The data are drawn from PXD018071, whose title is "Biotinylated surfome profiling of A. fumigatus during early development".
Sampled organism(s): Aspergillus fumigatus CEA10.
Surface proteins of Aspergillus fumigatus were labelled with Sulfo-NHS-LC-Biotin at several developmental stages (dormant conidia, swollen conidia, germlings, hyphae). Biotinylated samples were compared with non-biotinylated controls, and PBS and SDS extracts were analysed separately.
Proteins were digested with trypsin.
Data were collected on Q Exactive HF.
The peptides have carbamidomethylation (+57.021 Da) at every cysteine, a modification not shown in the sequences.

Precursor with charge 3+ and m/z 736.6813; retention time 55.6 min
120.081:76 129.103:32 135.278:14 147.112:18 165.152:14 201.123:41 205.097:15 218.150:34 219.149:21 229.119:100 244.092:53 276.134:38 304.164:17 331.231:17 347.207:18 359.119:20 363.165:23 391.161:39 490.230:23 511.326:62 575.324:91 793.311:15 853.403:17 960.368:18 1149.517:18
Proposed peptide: IDAGFVAGDDVSAHYDPM[Oxidation]IAK
Probability correct: 0.90
PTMs: oxidation on M18
Molecular formula: C97H146N24O33S
Calculated monoisotopic mass: 2207.0205 Da
Precursor mass error: +0.7 ppm
Backbone bonds with an ion: 6 of 20
Residues the ladder does not order: I1-D2, A3-H14, Y15-D16, P17-M18
Assignments:
120.081 76 imm. F
129.103 32 y1-H2O
135.278 14 ?
147.112 18 y1
165.152 14 ?
201.123 41 a2
205.097 15 int. GF
218.150 34 y2
219.149 21 ?
229.119 100 b2
244.092 53 int. DAG
276.134 38 int. AGF
304.164 17 int. GFV
331.231 17 y3
347.207 18 ?
359.119 20 int. AGDD
363.165 23 ?
391.161 39 int. DAGF
490.230 23 ?
511.326 62 y5-CH4SO
575.324 91 y5
793.311 15 ?
853.403 17 y7
960.368 18 ?
1149.517 18 ?